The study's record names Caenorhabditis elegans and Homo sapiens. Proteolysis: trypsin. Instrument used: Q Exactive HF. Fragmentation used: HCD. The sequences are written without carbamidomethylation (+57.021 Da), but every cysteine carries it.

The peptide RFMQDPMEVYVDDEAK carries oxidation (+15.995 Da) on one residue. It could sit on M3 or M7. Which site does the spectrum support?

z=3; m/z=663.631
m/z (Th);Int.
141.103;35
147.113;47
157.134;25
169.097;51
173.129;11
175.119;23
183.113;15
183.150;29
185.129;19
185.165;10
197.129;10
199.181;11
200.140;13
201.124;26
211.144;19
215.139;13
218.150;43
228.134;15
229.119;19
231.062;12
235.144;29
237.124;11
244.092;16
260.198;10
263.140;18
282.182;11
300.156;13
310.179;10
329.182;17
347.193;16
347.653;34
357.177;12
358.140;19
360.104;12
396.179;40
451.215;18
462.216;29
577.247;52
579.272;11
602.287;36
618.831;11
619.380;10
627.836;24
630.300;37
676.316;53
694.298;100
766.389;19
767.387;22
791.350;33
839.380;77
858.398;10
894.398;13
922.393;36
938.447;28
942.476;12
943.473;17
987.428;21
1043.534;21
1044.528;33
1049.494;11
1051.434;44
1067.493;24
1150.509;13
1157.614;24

The ions b5^2+ at 347.653, b6^2+ at 396.179 and b5 at 694.298 fit M3 and not M7. RFM(+15.99)QDPMEVYVDDEAK, with M3 as the site.

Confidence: almost certain, 99%
Ions assigned:
- 147.113: y1
- 200.140: y2-18
- 201.124: y2-17
- 218.150: y2
- 229.119: int(EV)
- 231.062: int(DD)
- 235.144: int(VY-28)
- 244.092: int(QD)
- 263.140: int(VY)
- 329.182: y3-18
- 347.193: y3
- 347.653: b5^2+
- 360.104: int(DDE)
- 396.179: b6^2+
- 451.215: b3
- 462.216: y4
- 577.247: y5
- 579.272: b4
- 630.300: b5-64
- 676.316: y6
- 694.298: b5
- 791.350: b6
- 839.380: y7
- 858.398: b7-64
- 894.398: a7
- 922.393: b7
- 938.447: y8
- 1051.434: b8
- 1067.493: y9
- 1150.509: b9